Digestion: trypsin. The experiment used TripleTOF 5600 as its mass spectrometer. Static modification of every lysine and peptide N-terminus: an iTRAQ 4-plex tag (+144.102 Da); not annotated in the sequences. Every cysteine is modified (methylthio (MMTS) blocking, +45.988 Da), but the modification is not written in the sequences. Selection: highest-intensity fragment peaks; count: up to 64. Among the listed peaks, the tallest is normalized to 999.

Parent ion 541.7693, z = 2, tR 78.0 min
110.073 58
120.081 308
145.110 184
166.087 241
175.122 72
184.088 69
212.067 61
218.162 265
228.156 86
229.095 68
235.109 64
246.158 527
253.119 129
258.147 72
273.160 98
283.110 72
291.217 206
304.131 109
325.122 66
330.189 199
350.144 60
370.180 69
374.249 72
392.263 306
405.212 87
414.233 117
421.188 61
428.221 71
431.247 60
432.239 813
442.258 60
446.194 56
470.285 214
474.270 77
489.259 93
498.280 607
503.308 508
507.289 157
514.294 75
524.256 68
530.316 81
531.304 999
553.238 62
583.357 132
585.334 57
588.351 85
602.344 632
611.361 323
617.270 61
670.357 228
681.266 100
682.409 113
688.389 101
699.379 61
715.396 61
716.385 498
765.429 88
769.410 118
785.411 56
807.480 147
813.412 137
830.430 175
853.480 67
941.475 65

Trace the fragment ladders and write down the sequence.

The neutral mass calculated from the precursor m/z 541.7693 and charge 2+ is 1081.524 Da.

From the N-terminus, the b series, with one proton (1.007) as its origin:
b1 246.158: +245.151 = T with the terminal +144.10
b2 432.239: +186.081 = W
b3 531.304: +99.065 = V
b4 602.344: +71.040 = A
b5 716.385: +114.041 = N
b6 830.430: +114.045 = N
From: last b ion; to: whole peptide (MH+ - H2O); difference: 234.09 = a gap consistent with A + Y, or F + S

Together the steps give TWVANN[234.09 Da], with each open stretch written as its mass.

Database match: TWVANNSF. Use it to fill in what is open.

234.09 Da is SF, whose residues add up to 234.100.
Total: 1081.531 Da calculated, 1081.524 Da from the precursor.

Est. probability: 99%
Peak labels: 120.081: F immonium | 145.110: intact tag | 166.087: y1 | 218.162: a1 | 229.095: internal NN | 235.109: y2-H2O | 246.158: b1 | 253.119: y2 | 432.239: b2 | 503.308: a3 | 531.304: b3 | 602.344: b4 | 688.389: a5 | 716.385: b5 | 830.430: b6
Looks chimeric with: AGGPALATAVYDTK [z=3] - 291.217: y1 | 330.189: b3 | 392.263: y2 | 498.280: b5 | 507.289: y3 | 611.361: b6 | 670.357: y4